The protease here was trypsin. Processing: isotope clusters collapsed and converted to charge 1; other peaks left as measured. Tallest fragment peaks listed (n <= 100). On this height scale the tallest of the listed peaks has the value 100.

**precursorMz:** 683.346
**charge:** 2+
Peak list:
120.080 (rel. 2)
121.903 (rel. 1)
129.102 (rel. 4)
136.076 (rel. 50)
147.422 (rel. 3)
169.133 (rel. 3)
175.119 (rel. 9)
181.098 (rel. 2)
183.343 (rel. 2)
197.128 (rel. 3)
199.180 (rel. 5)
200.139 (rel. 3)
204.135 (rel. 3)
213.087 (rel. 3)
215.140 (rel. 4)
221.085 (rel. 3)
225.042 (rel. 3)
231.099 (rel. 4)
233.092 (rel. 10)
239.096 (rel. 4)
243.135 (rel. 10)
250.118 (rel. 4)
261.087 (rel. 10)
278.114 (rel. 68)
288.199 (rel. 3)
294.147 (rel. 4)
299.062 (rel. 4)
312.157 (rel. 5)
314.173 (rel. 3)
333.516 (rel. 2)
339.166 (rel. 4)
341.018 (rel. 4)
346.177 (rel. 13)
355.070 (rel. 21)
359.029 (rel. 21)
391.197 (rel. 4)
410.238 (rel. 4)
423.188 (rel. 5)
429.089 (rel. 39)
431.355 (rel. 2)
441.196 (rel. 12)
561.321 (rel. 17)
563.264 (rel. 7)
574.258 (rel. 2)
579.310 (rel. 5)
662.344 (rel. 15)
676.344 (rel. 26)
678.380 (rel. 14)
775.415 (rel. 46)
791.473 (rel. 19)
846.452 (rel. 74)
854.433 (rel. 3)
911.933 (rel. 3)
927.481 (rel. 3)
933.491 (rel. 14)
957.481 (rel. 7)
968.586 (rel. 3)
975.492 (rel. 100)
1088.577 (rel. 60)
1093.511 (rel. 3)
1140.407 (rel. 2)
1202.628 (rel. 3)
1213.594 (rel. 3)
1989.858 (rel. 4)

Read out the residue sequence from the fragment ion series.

Since the precursor at m/z 683.346 has charge 2+, its neutral mass is 1364.677 Da.

Reading from the C-terminal end, the y series starts at water plus a proton (19.018):
y1 175.119: +156.101 = R
y2 288.199: +113.080 = L/I
y4 561.321: +273.122 = a gap that may be C(+57.02) + L/I, or S + W (this step gives no order)
y5 676.344: +115.023 = D
y6 775.415: +99.071 = V
y7 846.452: +71.037 = A
y8 975.492: +129.040 = E
y9 1088.577: +113.085 = L/I
y10 1202.628: +114.051 = N
Between the last y ion and the whole peptide (MH+): 163.06 = Y

Here is the b series, read from the N-terminus and starting from a proton (1.007):
b2 278.114: +277.107 = a gap that may be N + Y (this step gives no order)
b3 391.197: +113.083 = L/I

These singly charged ions give only part of the sequence: YNLEAVD[273.122]LR. Leu and Ile weigh the same, so both are written L.

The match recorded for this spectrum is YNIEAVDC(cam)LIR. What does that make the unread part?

C(cam)L accounts for the 273.122 gap (calc. 273.115).
Calculated mass 1364.676 Da; observed 1364.677 Da.

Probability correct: 0.99
Peak identities: y8 at 975.492, y7 at 846.452, b2 at 278.114, y9 at 1088.577, imm(Y) at 136.076, y6 at 775.415, y5 at 676.344, y4 at 561.321, IE internal at 243.135, b2-17 at 261.087, y1 at 175.119, y8-18 at 957.481, a2 at 250.118, IE-28 internal at 215.140, b3 at 391.197, IEA internal at 314.173, y10 at 1202.628, y2 at 288.199, b5-17 at 574.258